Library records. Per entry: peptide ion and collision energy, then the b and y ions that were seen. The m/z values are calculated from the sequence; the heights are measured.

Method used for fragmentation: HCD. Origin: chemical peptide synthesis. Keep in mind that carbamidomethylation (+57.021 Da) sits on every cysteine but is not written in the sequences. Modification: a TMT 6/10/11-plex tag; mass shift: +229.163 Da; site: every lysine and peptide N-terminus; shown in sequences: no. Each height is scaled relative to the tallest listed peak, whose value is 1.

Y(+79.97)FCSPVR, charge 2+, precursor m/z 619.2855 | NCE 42
175.12, 1.00 (y1)
274.19, 0.04 (y2)
371.24, 0.31 (y3)
458.27, 0.17 (y4)
473.20, 0.35 (b1)
618.30, 0.08 (y5)
620.27, 0.29 (b2)
765.37, 0.13 (y6)
780.30, 0.19 (b3)
867.33, 0.21 (b4)
1063.45, 0.07 (b6)

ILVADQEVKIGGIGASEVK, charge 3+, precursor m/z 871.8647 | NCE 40
343.25, 1.00 (b1)
376.28, 0.95 (y1)
456.34, 0.90 (b2)
475.34, 0.41 (y2)
555.41, 0.51 (b3)
604.39, 0.14 (y3)
626.44, 0.22 (b4)
691.42, 0.22 (y4)
727.95, 0.31 (b9²⁺)
741.47, 0.61 (b5)
758.98, 0.10 (y11²⁺)
762.46, 0.11 (y5)
784.49, 0.14 (b10²⁺)
808.51, 0.09 (y12²⁺)
813.01, 0.07 (b11²⁺)
819.48, 0.49 (y6)
841.52, 0.24 (b12²⁺)
869.53, 0.17 (b6)
873.03, 0.06 (y13²⁺)
898.06, 0.08 (b13²⁺)
926.57, 0.10 (b14²⁺)
932.56, 0.11 (y7)
937.06, 0.23 (y14²⁺)
989.58, 0.17 (y8)
994.58, 0.09 (y15²⁺)
998.57, 0.38 (b7)
1030.09, 0.13 (y16²⁺)
1046.60, 0.66 (y9)
1070.12, 0.07 (b17²⁺)
1079.63, 0.12 (y17²⁺)
1097.64, 0.19 (b8)
1136.17, 0.14 (y18²⁺)
1159.69, 0.29 (y10)

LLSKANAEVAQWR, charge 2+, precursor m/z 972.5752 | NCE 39
175.12, 0.70 (y1)
343.25, 1.00 (b1)
361.20, 0.23 (y2)
456.34, 0.49 (b2)
489.26, 0.11 (y3)
543.37, 0.31 (b3)
560.29, 0.20 (y4)
578.88, 0.12 (b7²⁺)
643.40, 0.68 (b8²⁺)
659.36, 0.53 (y5)
692.93, 0.32 (b9²⁺)
701.39, 0.10 (y10²⁺)
728.45, 0.32 (b10²⁺)
744.91, 0.09 (y11²⁺)
788.40, 0.09 (y6)
792.48, 0.25 (b11²⁺)
801.45, 0.17 (y12²⁺)
859.44, 0.12 (y7)
885.52, 0.05 (b12²⁺)
900.63, 0.16 (b4)
971.67, 0.09 (b5)
1044.52, 0.21 (y9)
1085.71, 0.11 (b6)
1156.75, 0.07 (b7)
1285.79, 0.17 (b8)
1384.86, 0.07 (b9)
1401.78, 0.06 (y10)
1455.89, 0.04 (b10)
1488.81, 0.12 (y11)
1583.95, 0.03 (b11)
1601.90, 0.08 (y12)
1770.03, 0.06 (b12)

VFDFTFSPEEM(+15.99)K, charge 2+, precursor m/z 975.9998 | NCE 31
329.24, 0.49 (b1)
376.28, 0.17 (y1)
476.31, 0.18 (b2)
523.31, 0.11 (y2)
591.33, 1.00 (b3)
652.35, 0.10 (y3)
738.40, 0.21 (b4)
839.45, 0.23 (b5)
878.45, 0.25 (y5)
965.48, 0.21 (y6)
986.52, 0.26 (b6)
1073.55, 0.34 (b7)
1112.55, 0.12 (y7)
1213.60, 0.11 (y8)
1299.65, 0.09 (b9)
1360.67, 0.23 (y9)
1428.69, 0.11 (b10)
1475.69, 0.05 (y10)
1622.76, 0.13 (y11)

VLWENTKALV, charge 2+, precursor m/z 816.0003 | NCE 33
231.17, 0.03 (y2)
329.24, 0.64 (b1)
442.32, 0.48 (b2)
628.40, 0.17 (b3)
659.47, 0.09 (y4)
665.40, 0.47 (b7²⁺)
700.92, 0.77 (b8²⁺)
757.44, 1.00 (b4)
760.51, 0.09 (y5)
871.49, 0.10 (b5)
874.56, 0.20 (y6)
972.54, 0.07 (b6)
1003.60, 0.20 (y7)
1189.68, 0.28 (y8)
1302.76, 0.33 (y9)

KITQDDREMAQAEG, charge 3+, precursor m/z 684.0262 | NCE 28
205.08, 0.14 (y2)
276.12, 0.23 (y3)
294.22, 0.18 (b1²⁺)
350.76, 0.18 (b2²⁺)
401.28, 0.23 (b3²⁺)
404.18, 0.05 (y4)
465.31, 0.09 (b4²⁺)
522.83, 1.00 (b5²⁺)
580.34, 0.68 (b6²⁺)
658.39, 0.05 (b7²⁺)
722.91, 0.09 (b8²⁺)
788.43, 0.14 (b9²⁺)
823.95, 0.23 (b10²⁺)
887.98, 0.68 (b11²⁺)
891.40, 0.27 (y8)
923.50, 0.45 (b12²⁺)
1006.43, 0.32 (y9)

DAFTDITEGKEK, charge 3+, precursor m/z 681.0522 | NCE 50
345.20, 1.00 (b1)
376.28, 0.25 (y1)
416.23, 0.54 (b2)
505.32, 0.14 (y2)
563.30, 0.29 (b3)
664.35, 0.10 (b4)
779.38, 0.70 (b5)
892.46, 0.06 (b6)
919.60, 0.03 (y4)
993.51, 0.03 (b7)
1122.55, 0.02 (b8)
1149.69, 0.02 (y6)

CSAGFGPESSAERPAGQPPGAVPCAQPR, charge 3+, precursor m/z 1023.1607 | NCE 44
175.12, 0.50 (y1)
272.17, 0.64 (y2)
390.20, 0.86 (b1)
400.23, 0.10 (y3)
471.27, 0.17 (y4)
477.23, 0.72 (b2)
478.24, 0.18 (y9²⁺)
548.27, 0.62 (b3)
575.30, 0.03 (y11²⁺)
605.29, 1.00 (b4)
631.30, 0.10 (y5)
728.35, 0.80 (y6)
752.36, 0.61 (b5)
783.36, 0.07 (b13²⁺)
809.38, 0.79 (b6)
827.42, 0.12 (y7)
829.93, 0.04 (y16²⁺)
867.41, 0.04 (b15²⁺)
895.92, 0.03 (b16²⁺)
898.46, 0.09 (y8)
955.48, 0.18 (y9)
959.95, 0.12 (b17²⁺)
1008.48, 0.08 (b18²⁺)
1035.48, 0.21 (b8)
1052.53, 0.35 (y10)
1122.51, 0.10 (b9)
1149.58, 0.57 (y11)
1209.54, 0.07 (b10)
1260.61, 0.11 (y25²⁺)
1277.64, 0.11 (y12)
1280.58, 0.05 (b11)
1334.66, 0.10 (y13)
1405.70, 0.08 (y14)
1409.62, 0.07 (b12)
1502.75, 0.24 (y15)

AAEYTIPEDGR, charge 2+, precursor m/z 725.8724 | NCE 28
232.14, 1.00 (y2)
301.21, 0.11 (b1)
347.17, 0.11 (y3)
501.29, 0.22 (b3)
573.26, 0.11 (y5)
765.40, 0.11 (b5)
878.48, 0.33 (b6)
1219.60, 0.44 (b9)